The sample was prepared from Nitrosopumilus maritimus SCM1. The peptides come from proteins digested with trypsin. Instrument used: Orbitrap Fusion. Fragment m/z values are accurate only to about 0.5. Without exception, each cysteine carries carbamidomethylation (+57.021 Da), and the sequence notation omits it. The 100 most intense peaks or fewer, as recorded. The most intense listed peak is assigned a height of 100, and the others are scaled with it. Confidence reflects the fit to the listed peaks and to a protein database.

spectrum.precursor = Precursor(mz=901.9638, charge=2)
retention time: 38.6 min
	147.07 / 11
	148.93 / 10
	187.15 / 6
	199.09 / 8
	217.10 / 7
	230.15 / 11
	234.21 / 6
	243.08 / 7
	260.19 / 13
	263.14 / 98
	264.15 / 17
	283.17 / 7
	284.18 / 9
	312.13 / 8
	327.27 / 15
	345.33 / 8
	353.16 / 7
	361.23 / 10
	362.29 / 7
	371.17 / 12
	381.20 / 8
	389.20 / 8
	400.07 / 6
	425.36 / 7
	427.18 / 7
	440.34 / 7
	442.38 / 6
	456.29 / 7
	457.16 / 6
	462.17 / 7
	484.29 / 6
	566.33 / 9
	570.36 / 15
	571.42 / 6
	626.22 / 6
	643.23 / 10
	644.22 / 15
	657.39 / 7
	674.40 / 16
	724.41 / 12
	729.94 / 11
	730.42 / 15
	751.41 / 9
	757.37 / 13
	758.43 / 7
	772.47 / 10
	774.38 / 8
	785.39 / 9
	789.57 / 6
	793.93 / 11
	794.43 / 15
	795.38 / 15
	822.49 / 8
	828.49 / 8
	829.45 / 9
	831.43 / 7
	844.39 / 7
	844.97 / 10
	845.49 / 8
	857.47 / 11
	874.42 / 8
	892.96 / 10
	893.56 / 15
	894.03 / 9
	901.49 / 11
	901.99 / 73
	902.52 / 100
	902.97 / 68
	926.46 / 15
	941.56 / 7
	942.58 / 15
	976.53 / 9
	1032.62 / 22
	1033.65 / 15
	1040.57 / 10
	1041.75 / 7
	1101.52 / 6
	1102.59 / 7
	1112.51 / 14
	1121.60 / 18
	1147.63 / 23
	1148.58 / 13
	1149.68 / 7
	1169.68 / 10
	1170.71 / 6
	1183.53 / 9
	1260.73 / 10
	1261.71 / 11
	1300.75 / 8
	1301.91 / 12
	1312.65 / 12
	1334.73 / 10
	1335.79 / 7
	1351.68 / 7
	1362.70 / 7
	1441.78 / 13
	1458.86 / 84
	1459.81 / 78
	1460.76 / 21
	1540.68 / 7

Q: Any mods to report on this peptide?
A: Nope.

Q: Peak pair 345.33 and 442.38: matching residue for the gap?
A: The spacing comes out at 97.05. That corresponds to proline (P), residue mass 97.05.

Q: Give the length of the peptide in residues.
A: 16 residues.

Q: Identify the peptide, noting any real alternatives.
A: DTKPTIDGWDALETLK
Conf.: very strong, 99%
Not ruled out: none found

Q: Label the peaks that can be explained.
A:
* 147.07 = y1
* 199.09 = b2-H2O
* 217.10 = b2
* 243.08 = y2-NH3
* 260.19 = y2
* 327.27 = b3-H2O
* 345.33 = b3
* 361.23 = y3
* 425.36 = b4-NH3
* 442.38 = b4
* 674.40 = y6
* 729.94 = y13++
* 772.47 = y7-NH3 or b14++
* 789.57 = y7
* 793.93 = y14++
* 828.49 = b8
* 892.96 = p-H2O++
* 1032.62 = y9
* 1033.65 = y9 M+1
* 1101.52 = a10
* 1112.51 = b10-NH3
* 1147.63 = y10
* 1148.58 = y10 M+1
* 1183.53 = b11-NH3
* 1260.73 = y11
* 1441.78 = y13-NH3
* 1458.86 = y13
* 1459.81 = y13 M+1